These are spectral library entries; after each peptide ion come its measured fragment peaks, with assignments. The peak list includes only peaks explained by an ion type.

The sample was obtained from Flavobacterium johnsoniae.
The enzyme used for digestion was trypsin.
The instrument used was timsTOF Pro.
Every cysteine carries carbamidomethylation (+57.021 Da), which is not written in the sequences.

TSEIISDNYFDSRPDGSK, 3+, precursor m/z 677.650
300.115	27	b3-H2O
318.126	23	b3
431.199	18	y8++
544.295	15	b5
586.282	24	y10++
643.292	37	y11++
700.802	28	y12++
744.329	66	y13++
744.824	100	y13++ M+1
848.900	26	y15-NH3++
857.405	87	y15++
921.947	35	y16++
965.452	26	y17++
1600.721	74	y14
Conf.: 0.99

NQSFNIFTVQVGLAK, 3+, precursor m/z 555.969
235.110	24	internal SF
243.109	13	b2
312.130	12	b3-H2O
388.255	61	y4
462.233	21	internal SFNI
487.324	35	y5
574.221	12	b5-NH3
586.344	18	y11-H2O++
591.248	16	b5
615.388	33	y6
687.307	22	b6-NH3
704.340	72	b6
714.452	90	y7
815.496	100	y8
833.446	12	parent++
934.437	11	b8-H2O
Conf.: 0.99

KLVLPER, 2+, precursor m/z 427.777
384.186	21	y3-NH3
401.214	11	y3
419.271	9	parent-NH3++
437.310	4	b4-NH3
514.298	71	y4
613.363	100	y5
726.451	76	y6
854.542	36	parent
Conf.: 0.99

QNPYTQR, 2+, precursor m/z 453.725
215.112	5	a2
261.121	5	internal PY
286.148	3	y2-NH3
323.136	5	b3-NH3
386.219	2	y3-H2O
387.198	6	y3-NH3
404.218	10	y3
444.714	9	parent-H2O++
549.283	4	y4-H2O
550.256	3	y4-NH3
567.290	33	y4
664.342	100	y5
778.373	2	y6
Conf.: 0.98